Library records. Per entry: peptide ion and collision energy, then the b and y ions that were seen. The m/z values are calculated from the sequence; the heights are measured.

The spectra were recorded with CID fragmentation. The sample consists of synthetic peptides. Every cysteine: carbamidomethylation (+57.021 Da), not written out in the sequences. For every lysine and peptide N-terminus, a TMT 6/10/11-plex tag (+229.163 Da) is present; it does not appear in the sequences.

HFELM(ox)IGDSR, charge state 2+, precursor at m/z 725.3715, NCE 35
262.1510[21] = y2
367.2291[4] = b1
514.2975[3] = b2
537.2862[1] = b7(2+)
547.2834[2] = y5
643.3401[9] = b3
694.3188[100] = y6
756.4242[5] = b4
807.4029[4] = y7
903.4596[2] = b5
936.4455[2] = y8
1016.5436[2] = b6
1073.5651[1] = b7
1083.5139[4] = y9
1188.5920[20] = b8

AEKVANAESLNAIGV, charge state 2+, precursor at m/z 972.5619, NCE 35
430.2499[1] = b2
571.8503[2] = b7(2+)
586.3559[1] = y6
636.3716[6] = b8(2+)
679.8876[6] = b9(2+)
736.4297[9] = b10(2+)
787.5078[1] = b3
793.4511[41] = b11(2+)
828.9697[100] = b12(2+)
873.4677[2] = y9
885.5117[58] = b13(2+)
886.5762[7] = b4
914.0225[23] = b14(2+)
957.6133[2] = b5
1071.6562[2] = b6
1142.6934[2] = b7
1271.7360[4] = b8
1358.7679[1] = b9
1471.8521[2] = b10

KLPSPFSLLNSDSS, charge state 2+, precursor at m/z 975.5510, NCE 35
509.1838[4] = y5
587.4281[29] = b1
608.3787[27] = b7(2+)
622.2679[3] = y6
664.9208[37] = b8(2+)
700.5121[24] = b2
721.4628[50] = b9(2+)
735.3519[5] = y7
778.4843[42] = b10(2+)
822.3840[30] = y8
879.5137[100] = b12(2+)
884.5970[24] = b4
923.0297[73] = b13(2+)
1066.5051[10] = y10
1128.7181[12] = b6
1215.7501[9] = b7
1250.5900[15] = y12
1328.8342[15] = b8
1363.6740[9] = y13
1441.9183[12] = b9

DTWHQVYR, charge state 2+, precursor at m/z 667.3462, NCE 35
338.1823[10] = y2
345.1971[50] = b1
351.6877[4] = y5(2+)
385.1952[23] = b4(2+)
437.2507[9] = y3
444.7274[2] = y6(2+)
446.2448[17] = b2
449.2245[100] = b5(2+)
495.2512[3] = y7(2+)
498.7587[59] = b6(2+)
565.3093[31] = y4
580.2903[33] = b7(2+)
632.3242[36] = b3
702.3682[39] = y5
769.3831[37] = b4
888.4475[20] = y6
897.4417[25] = b5
989.4952[75] = y7
996.5101[24] = b6
1159.5734[32] = b7

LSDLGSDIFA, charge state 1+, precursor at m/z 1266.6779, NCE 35
430.2863[3] = b2
545.3132[28] = b3
658.3973[9] = b4
715.4188[6] = b5
802.4508[6] = b6
917.4777[100] = b7
1030.5618[53] = b8
1177.6302[59] = b9

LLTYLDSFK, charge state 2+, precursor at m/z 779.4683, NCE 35
343.2543[23] = b1
376.2757[13] = y1
456.3383[23] = b2
523.3442[8] = y2
557.3860[20] = b3
610.3762[100] = y3
720.4493[19] = b4
725.4031[24] = y4
833.5334[17] = b5
838.4872[24] = y5
948.5604[82] = b6
1001.5505[27] = y6
1035.5924[8] = b7
1102.5981[34] = y7
1182.6608[4] = b8
1215.6823[28] = y8

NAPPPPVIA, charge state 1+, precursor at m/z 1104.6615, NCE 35
344.2131[2] = b1
399.2602[2] = y4
415.2502[6] = b2
496.3130[22] = y5
512.3030[8] = b3
593.3657[19] = y6
609.3558[2] = b4
690.4185[100] = y7
761.4556[6] = y8
902.5297[13] = b7
1015.6138[39] = b8

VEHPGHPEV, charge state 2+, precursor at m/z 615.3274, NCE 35
247.1288[3] = y2
329.2386[3] = b1
344.1816[51] = y3
375.2108[1] = b5(2+)
443.7403[77] = b6(2+)
451.2118[3] = y8(2+)
458.2812[18] = b2
481.2405[10] = y4
492.2667[11] = b7(2+)
538.2620[19] = y5
556.7880[81] = b8(2+)
595.3401[96] = b3
635.3148[56] = y6
692.3929[2] = b4
749.4144[18] = b5
772.3737[4] = y7
886.4733[100] = b6

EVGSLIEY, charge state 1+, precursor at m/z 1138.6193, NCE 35
359.2128[24] = b1
458.2812[33] = b2
515.3027[19] = b3
537.2919[1] = y4
602.3347[50] = b4
715.4188[99] = b5
780.4138[4] = y7
828.5028[100] = b6
957.5454[74] = b7

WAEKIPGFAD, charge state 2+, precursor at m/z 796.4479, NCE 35
352.1503[4] = y3
409.1718[1] = y4
416.2495[10] = b1
487.2866[51] = b2
488.7869[11] = y7(2+)
506.2245[48] = y5
543.8392[75] = b5(2+)
553.3082[5] = y8(2+)
592.3656[23] = b6(2+)
616.3292[26] = b3
619.3086[7] = y6
620.8763[32] = b7(2+)
694.4105[73] = b8(2+)
729.9291[100] = b9(2+)
973.5871[29] = b4
976.5665[14] = y7
1086.6711[68] = b5
1105.6091[9] = y8
1176.6462[15] = y9
1183.7240[2] = b6